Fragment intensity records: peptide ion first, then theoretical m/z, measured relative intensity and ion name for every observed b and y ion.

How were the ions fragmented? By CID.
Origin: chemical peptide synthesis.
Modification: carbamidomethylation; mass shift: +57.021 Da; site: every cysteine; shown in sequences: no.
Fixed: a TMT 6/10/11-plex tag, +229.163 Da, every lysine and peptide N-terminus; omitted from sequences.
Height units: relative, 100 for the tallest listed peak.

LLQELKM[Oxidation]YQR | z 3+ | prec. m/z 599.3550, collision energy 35
175.119	12.2 = y1
303.178	4.9 = y2
343.254	36.6 = b1
456.338	34.2 = b2
466.241	12.2 = y3
485.771	12.2 = y5^2
542.313	97.6 = y6^2
584.397	41.5 = b3
592.394	53.7 = b6^2
613.276	7.3 = y4
665.912	26.8 = b7^2
670.863	12.2 = y8^2
713.440	97.6 = b4
727.405	34.2 = y9^2
747.444	41.5 = b8^2
811.473	100.0 = b9^2
826.524	12.2 = b5

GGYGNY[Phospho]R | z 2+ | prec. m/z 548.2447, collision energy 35
175.119	32.0 = y1
287.192	29.0 = b1
295.110	1.0 = y4^2
344.213	22.0 = b2
376.642	23.0 = y5^2
405.153	5.0 = y6^2
418.149	23.0 = y2
507.276	100.0 = b3
532.192	41.0 = y3
564.298	39.0 = b4
589.213	35.0 = y4
678.341	59.0 = b5
752.276	27.0 = y5
809.298	22.0 = y6
921.371	64.0 = b6

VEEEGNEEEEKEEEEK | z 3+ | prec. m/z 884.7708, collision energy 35
329.239	16.0 = b1
376.276	28.0 = y1
458.281	27.0 = b2
505.318	23.0 = y2
587.324	26.0 = b3
625.356	48.0 = y6^2
634.361	29.0 = y3
689.877	44.0 = y7^2
716.366	37.0 = b4
754.398	44.0 = y8^2
763.404	30.0 = y4
773.388	7.0 = b5
818.920	36.0 = y9^2
887.431	7.0 = b6
892.446	14.0 = y5
940.462	7.0 = y11^2
945.454	47.0 = b12^2
968.973	73.0 = y12^2
1009.976	26.0 = b13^2
1016.473	24.0 = b7
1033.494	41.0 = y13^2
1074.497	50.0 = b14^2
1098.016	25.0 = y14^2
1139.018	34.0 = b15^2
1145.516	28.0 = b8
1162.537	36.0 = y15^2
1249.704	100.0 = y6
1274.559	24.0 = b9
1378.747	3.0 = y7
1403.601	23.0 = b10
1507.789	4.0 = y8
1636.832	2.0 = y9
1765.874	1.0 = y10

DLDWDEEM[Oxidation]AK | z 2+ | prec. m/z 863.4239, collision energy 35
345.197	18.2 = b1
573.308	100.0 = b3
852.433	18.2 = y5
874.414	45.5 = b5
1003.457	9.1 = b6
1132.500	9.1 = b7
1153.540	36.4 = y7

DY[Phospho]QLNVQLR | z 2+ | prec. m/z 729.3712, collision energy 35
288.203	30.0 = y2
315.190	1.0 = y5^2
345.197	54.0 = b1
416.262	70.0 = y3
515.330	62.0 = y4
588.227	21.0 = b2
629.373	48.0 = y5
716.285	50.0 = b3
742.457	25.0 = y6
829.369	57.0 = b4
870.516	19.0 = y7
943.412	100.0 = b5
1042.481	99.0 = b6
1113.545	53.0 = y8
1170.539	56.0 = b7
1283.623	47.0 = b8

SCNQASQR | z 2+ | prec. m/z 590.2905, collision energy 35
175.119	7.0 = y1
303.178	3.0 = y2
317.202	21.0 = b1
352.178	11.0 = y6^2
390.210	21.0 = y3
461.247	13.0 = y4
477.233	39.0 = b2
703.348	16.0 = y6
719.334	55.0 = b4
790.372	100.0 = b5
863.379	29.0 = y7
877.404	54.0 = b6
1005.462	31.0 = b7

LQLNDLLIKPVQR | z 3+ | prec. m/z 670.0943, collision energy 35
343.254	6.0 = b1
428.782	4.0 = y5^2
471.313	7.0 = b2
485.324	8.0 = y6^2
499.299	20.0 = y4
541.866	6.0 = y7^2
584.397	5.0 = b3
598.408	100.0 = y8^2
655.922	3.0 = y9^2
698.440	3.0 = b4
712.943	2.0 = y10^2
755.492	50.0 = b9^2
769.485	5.0 = y11^2
813.467	50.0 = b5
833.514	7.0 = y12^2
853.553	5.0 = b11^2
856.557	9.0 = y5
917.582	20.0 = b12^2
926.551	46.0 = b6
969.641	6.0 = y6
1039.635	7.0 = b7
1082.725	3.0 = y7
1152.719	2.0 = b8
1195.809	1.0 = y8

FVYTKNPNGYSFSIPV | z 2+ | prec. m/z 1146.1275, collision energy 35
377.239	1.0 = b1
476.307	2.0 = b2
639.370	1.0 = b3
711.911	4.0 = b8^2
740.418	3.0 = b4
821.953	12.0 = b10^2
865.469	10.0 = b11^2
939.004	21.0 = b12^2
982.520	96.0 = b13^2
1039.062	100.0 = b14^2
1080.536	1.0 = y10
1087.588	4.0 = b15^2
1097.676	5.0 = b5
1211.719	7.0 = b6
1422.815	1.0 = b8
1642.899	2.0 = b10

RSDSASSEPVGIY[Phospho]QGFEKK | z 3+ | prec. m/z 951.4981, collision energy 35
294.669	2.0 = b3^2
367.270	8.0 = y2^2
376.276	10.0 = y1
386.271	5.0 = b1
431.792	2.0 = y3^2
473.303	2.0 = b2
505.326	2.0 = y4^2
525.257	6.0 = b8^2
533.837	7.0 = y5^2
573.783	4.0 = b9^2
588.330	33.0 = b3
597.866	5.0 = y6^2
623.317	4.0 = b10^2
651.828	8.0 = b11^2
675.362	2.0 = b4
708.370	3.0 = b12^2
719.381	11.0 = y7^2
733.534	10.0 = y2
746.399	5.0 = b5
775.923	5.0 = y8^2
804.434	33.0 = y9^2
829.885	3.0 = b13^2
833.431	4.0 = b6
853.968	22.0 = y10^2
862.576	20.0 = y3
893.914	16.0 = b14^2
902.494	100.0 = y11^2
922.425	5.0 = b15^2
967.015	1.0 = y12^2
995.959	5.0 = b16^2
1009.645	4.0 = y4
1010.531	9.0 = y13^2
1049.506	35.0 = b8
1054.047	6.0 = y14^2
1060.480	4.0 = b17^2
1066.666	15.0 = y5
1089.566	5.0 = y15^2
1133.082	41.0 = y16^2
1146.559	1.0 = b9
1190.596	8.0 = y17^2
1194.725	5.0 = y6
1234.112	9.0 = y18^2
1239.109	6.0 = b18^2
1245.627	13.0 = b10
1302.649	6.0 = b11
1415.733	3.0 = b12
1437.754	5.0 = y7
1607.860	2.0 = y9
1658.762	1.0 = b13

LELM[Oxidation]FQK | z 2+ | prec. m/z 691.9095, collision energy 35
343.254	34.0 = b1
376.276	32.0 = y1
472.297	82.0 = b2
504.334	24.0 = y2
585.381	50.0 = b3
651.403	100.0 = y3
732.416	19.0 = b4
798.438	21.0 = y4
879.485	11.0 = b5
911.522	32.0 = y5
1007.543	16.0 = b6
1040.565	24.0 = y6

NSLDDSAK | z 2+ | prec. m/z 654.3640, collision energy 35
344.213	13.0 = b1
376.276	35.0 = y1
431.245	14.0 = b2
447.313	7.0 = y2
482.761	1.0 = y7^2
534.345	100.0 = y3
544.329	15.0 = b3
649.372	27.0 = y4
659.356	14.0 = b4
764.399	18.0 = y5
774.383	86.0 = b5
861.415	5.0 = b6
877.483	11.0 = y6
932.452	16.0 = b7
964.515	16.0 = y7

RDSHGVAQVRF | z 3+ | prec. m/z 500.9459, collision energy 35
251.153	72.7 = b2^2
294.669	18.2 = b3^2
363.198	36.4 = b4^2
386.271	9.1 = b1
391.709	45.4 = b5^2
421.256	9.1 = y3
441.243	45.4 = b6^2
457.254	18.2 = y8^2
476.762	27.3 = b7^2
540.791	90.9 = b8^2
549.314	27.3 = y4
590.325	36.4 = b9^2
620.352	90.9 = y5
719.420	27.3 = y6
776.441	100.0 = y7
913.500	9.1 = y8
1000.532	18.2 = y9